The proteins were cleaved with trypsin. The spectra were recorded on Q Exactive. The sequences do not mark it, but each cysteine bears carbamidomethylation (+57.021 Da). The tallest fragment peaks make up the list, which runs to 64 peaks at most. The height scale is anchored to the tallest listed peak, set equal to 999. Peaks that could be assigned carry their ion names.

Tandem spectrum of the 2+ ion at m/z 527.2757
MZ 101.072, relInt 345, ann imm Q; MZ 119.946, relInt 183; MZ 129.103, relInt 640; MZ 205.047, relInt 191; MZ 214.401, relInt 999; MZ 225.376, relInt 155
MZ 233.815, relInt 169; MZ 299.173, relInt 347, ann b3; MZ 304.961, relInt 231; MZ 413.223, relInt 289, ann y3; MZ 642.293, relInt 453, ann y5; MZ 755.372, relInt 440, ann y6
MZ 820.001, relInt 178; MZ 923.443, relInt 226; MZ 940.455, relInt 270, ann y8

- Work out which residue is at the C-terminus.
  R, arginine.

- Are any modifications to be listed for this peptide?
  No, none.

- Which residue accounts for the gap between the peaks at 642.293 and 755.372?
  Between the peaks lies a gap of 113.079, matching leucine or isoleucine (L/I), for which the residue mass is 113.084.

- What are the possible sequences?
  LGQLNDHTR, confident, 99%

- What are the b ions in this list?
  b3.

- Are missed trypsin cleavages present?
  Count: 0.